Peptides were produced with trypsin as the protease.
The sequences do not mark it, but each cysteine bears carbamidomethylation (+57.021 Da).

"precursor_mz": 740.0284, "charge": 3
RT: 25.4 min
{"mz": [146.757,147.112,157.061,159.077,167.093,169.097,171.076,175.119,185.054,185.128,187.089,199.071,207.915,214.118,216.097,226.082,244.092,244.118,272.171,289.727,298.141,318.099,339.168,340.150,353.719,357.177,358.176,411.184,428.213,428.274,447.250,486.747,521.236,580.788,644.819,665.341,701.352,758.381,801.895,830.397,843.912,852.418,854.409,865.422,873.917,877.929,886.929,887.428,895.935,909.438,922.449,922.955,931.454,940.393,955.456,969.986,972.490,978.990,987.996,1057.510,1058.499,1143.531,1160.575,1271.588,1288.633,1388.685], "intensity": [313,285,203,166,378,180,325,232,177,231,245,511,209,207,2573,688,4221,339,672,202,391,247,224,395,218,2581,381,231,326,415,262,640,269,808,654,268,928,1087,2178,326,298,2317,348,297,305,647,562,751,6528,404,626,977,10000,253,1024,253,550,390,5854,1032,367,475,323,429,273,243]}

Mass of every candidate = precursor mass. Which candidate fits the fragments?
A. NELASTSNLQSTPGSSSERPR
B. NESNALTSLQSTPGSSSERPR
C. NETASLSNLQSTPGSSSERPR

Answer: A, NELASTSNLQSTPGSSSERPR.

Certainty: confident, 99%
Identified fragments:
- 175.12: y1 +R
- 272.17: y2 +P
- 428.27: y3 +R
- 972.49: y9
- 486.75: y9^2
- 1160.58: y11 +ST
- 580.79: y11^2
- 1288.63: y12 +Q
- 644.82: y12^2
- 701.35: y13^2 +L
- 758.38: y14^2 +N
- 801.90: y15^2 +S
- 852.42: y16^2 +T
- 895.94: y17^2 +S
- 931.45: y18^2 +A
- 988.00: y19^2 +L
- 244.09: b2 +NE
- 357.18: b3 +L
- 428.21: b4 +A
- 1058.50: b10
- 955.46: y9-NH3
- 1143.53: y11-NH3
- 1271.59: y12-NH3
- 843.91: y16-NH3^2
- 886.93: y17-H2O^2
- 887.43: y17-NH3^2
- 922.45: y18-H2O^2
- 978.99: y19-H2O^2
- 226.08: b2-H2O
- 339.17: b3-H2O
- 340.15: b3-NH3
- 411.18: b4-NH3
- 216.10: a2
- 159.08: internal AS
- 185.13: internal LA
- 922.96: y18-H2O^2+i